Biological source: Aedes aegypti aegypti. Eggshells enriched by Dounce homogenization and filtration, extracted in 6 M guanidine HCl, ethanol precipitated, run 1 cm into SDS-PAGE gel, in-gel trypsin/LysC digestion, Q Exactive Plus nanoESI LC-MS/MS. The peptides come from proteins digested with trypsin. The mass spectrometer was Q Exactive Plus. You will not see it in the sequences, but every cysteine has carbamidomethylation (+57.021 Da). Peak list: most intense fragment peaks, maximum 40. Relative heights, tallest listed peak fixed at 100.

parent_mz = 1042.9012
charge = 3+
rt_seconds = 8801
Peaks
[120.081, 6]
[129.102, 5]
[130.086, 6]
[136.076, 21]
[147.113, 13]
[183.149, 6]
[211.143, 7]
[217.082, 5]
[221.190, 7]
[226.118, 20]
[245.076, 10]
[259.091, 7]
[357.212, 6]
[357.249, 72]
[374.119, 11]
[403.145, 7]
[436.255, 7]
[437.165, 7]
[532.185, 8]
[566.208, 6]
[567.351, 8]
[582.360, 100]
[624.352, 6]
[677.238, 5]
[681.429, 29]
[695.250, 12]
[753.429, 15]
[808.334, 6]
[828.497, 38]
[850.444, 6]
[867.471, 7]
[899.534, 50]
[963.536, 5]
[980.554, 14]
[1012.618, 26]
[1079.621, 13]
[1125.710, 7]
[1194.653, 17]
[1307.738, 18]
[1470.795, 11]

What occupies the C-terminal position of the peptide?
K = lysine.

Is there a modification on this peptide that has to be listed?
No.

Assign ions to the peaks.
147.113 is y1 +K | 357.249 is y3 +PL | 582.360 is y5 +PQ | 681.429 is y6 +V | 828.497 is y7 +F | 899.534 is y8 +A | 1012.618 is y9 +L | 1125.710 is y10 +L | 357.212 is b4 | 567.351 is b6 +PL | 753.429 is b7 +W | 867.471 is b8 +N | 980.554 is b9 +I | 1079.621 is b10 +V | 1194.653 is b11 +D | 1307.738 is b12 +I | 1470.795 is b13 +Y | 129.102 is y1-H2O | 130.086 is y1-NH3 | 436.255 is b5-H2O | 850.444 is b8-NH3 | 963.536 is b9-NH3 | 183.149 is int. PL-CO | 211.143 is int. PL | 217.082 is int. TD | 226.118 is int. PQ | 245.076 is int. DE | 259.091 is int. EE | 374.119 is int. DEE | 403.145 is int. GTDE | 437.165 is int. YGTD | 624.352 is int. PLWNI | 120.081 is imm F | 136.076 is imm Y

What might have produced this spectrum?
* LGVSPLWNIVDIYGTDEELLAFVPQPLK: 0.90

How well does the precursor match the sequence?
Calculated m/z 1042.8969 implies an error of +4.1 ppm.

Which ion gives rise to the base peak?
The ion y5 gives the peak at m/z 582.360; it corresponds to the last 5 residues (PQPLK), charge 1+.

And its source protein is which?
Ubiquitin carboxyl-terminal hydrolase (AaeL_AAEL013052, A0A1S4FXW1), residues 21 to 48 (other genes whose proteins hold it: 1).